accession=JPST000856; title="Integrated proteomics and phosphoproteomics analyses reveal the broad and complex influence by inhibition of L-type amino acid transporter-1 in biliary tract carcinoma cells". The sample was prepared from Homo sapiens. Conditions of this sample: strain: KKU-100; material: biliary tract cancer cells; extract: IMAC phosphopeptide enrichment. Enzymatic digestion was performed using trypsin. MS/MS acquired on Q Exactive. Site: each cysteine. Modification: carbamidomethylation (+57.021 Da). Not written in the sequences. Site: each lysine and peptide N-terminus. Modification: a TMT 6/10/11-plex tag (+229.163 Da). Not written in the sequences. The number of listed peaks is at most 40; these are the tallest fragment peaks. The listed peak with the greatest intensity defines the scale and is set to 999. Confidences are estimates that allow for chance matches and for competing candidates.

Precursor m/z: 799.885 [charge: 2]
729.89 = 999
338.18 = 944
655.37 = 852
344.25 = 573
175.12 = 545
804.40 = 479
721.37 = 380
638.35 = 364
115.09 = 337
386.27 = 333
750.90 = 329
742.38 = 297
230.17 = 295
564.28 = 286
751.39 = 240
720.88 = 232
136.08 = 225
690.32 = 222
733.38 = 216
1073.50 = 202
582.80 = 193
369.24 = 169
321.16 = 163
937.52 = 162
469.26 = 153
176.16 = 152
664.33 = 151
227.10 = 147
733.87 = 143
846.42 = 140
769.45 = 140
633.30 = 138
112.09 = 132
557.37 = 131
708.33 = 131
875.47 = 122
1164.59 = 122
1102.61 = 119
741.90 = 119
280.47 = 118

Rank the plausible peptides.
RGPDRGS(+79.97)PEYR (99%)

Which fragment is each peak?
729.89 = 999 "none"
338.18 = 944 "y2"
655.37 = 852 "b4"
344.25 = 573 "none"
175.12 = 545 "y1"
804.40 = 479 "none"
721.37 = 380 "none"
638.35 = 364 "b4-17"
115.09 = 337 "none"
386.27 = 333 "b1"
750.90 = 329 "prec-98(2+)"
742.38 = 297 "none"
230.17 = 295 "cleaved tag"
564.28 = 286 "y4"
751.39 = 240 "none"
720.88 = 232 "none"
136.08 = 225 "Imm-Y"
690.32 = 222 "y6-98"
733.38 = 216 "none"
1073.50 = 202 "none"
582.80 = 193 "none"
369.24 = 169 "none"
321.16 = 163 "y2-17"
937.52 = 162 "b7-98"
469.26 = 153 "b7-98(2+)"
176.16 = 152 "none"
664.33 = 151 "none"
227.10 = 147 "int(PE)"
733.87 = 143 "none"
846.42 = 140 "y7-98"
769.45 = 140 "none"
633.30 = 138 "y5-98"
112.09 = 132 "Imm-R-17"
557.37 = 131 "none"
708.33 = 131 "none"
875.47 = 122 "none"
1164.59 = 122 "none"
1102.61 = 119 "none"
741.90 = 119 "none"
280.47 = 118 "none"

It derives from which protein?
CCAAT/enhancer-binding protein delta (CEBPD, P49716), residues 185 to 195.

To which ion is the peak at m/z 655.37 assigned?
The ion at m/z 655.37 is b4, corresponding to the first 4 residues (RGPD), charge 1+.